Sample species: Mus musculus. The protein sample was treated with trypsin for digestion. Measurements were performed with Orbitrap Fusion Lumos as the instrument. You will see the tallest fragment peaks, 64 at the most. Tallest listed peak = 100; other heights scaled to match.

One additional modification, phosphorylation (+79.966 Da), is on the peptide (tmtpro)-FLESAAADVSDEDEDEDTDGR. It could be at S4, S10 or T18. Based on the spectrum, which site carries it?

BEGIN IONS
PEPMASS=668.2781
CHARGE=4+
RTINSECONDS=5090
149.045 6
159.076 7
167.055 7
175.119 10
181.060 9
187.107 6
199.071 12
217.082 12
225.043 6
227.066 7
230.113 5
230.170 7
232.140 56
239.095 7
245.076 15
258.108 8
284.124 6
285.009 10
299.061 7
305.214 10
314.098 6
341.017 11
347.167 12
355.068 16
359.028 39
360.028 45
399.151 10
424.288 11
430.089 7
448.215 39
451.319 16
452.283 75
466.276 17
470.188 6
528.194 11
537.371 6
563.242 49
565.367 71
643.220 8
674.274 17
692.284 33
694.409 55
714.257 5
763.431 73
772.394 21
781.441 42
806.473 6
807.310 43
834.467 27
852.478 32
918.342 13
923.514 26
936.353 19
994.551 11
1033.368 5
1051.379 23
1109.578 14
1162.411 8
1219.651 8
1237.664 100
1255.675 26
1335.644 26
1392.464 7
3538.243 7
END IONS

The evidence from b4 at 781.441, b5 at 852.478 and b6 at 923.514 fits S10 and not S4. The evidence from y4 at 448.215, y5 at 563.242 and y7 at 807.310 fits S10 and not T18. Site = S10; peptide = (tmtpro)-FLESAAADVS(ph)DEDEDEDTDGR.

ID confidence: 99%
Fragment ions: {"y1": 175.119, "y2": 232.140, "y3": 347.167, "y4": 448.215, "y5": 563.242, "y6": 692.284, "y7": 807.310, "y8": 936.353, "y9": 1051.379, "b1": 452.283, "b2": 565.367, "b3": 694.409, "b4": 781.441, "b5": 852.478, "b6": 923.514, "b7": 994.551, "b8": 1109.578, "y6-H2O": 674.274, "y8-H2O": 918.342, "y9-H2O": 1033.368, "y10-H2O": 1162.411, "b4-H2O": 763.431, "b5-H2O": 834.467, "a1": 424.288, "a2": 537.371, "internal-SA": 159.076, "internal-ES-H2O": 199.071, "internal-ES": 217.082, "internal-DE-H2O": 227.066, "internal-SAA": 230.113, "internal-DE": 245.076, "internal-AAD": 258.108, "tag ion": 305.214}